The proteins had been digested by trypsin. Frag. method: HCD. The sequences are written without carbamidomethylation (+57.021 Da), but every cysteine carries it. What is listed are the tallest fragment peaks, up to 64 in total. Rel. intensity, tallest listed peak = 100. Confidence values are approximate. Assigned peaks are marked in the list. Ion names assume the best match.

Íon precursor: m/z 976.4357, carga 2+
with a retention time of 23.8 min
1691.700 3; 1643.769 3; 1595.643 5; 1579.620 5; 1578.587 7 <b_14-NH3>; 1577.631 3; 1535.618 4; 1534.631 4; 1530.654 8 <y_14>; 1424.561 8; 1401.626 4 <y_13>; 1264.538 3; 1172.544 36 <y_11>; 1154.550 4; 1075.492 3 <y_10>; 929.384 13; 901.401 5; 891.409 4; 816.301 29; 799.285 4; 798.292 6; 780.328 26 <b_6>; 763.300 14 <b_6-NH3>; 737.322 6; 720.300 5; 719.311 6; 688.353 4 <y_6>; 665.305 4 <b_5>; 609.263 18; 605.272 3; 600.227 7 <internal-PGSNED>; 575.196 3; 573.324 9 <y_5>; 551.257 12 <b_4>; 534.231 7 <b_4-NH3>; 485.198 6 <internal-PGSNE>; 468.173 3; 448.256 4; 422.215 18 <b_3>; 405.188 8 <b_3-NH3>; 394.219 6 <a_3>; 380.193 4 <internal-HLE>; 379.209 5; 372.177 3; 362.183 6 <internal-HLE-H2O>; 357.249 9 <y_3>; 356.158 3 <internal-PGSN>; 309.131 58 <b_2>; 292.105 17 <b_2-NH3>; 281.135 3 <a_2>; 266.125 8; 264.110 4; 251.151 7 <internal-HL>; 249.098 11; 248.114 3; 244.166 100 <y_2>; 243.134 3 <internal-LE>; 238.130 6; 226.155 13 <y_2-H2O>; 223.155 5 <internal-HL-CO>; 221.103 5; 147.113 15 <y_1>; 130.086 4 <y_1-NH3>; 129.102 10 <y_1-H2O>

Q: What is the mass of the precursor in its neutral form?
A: The value is 1950.857 Da, the product of (m/z − 1.00728) and 2.

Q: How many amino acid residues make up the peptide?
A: Its length is 17 residues.

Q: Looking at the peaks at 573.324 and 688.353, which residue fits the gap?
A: Observed 115.029, residue mass 115.027, matched to aspartate (D).

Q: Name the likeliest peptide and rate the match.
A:
- (carb)-QHLENDPGSNEDTDIPK - 99%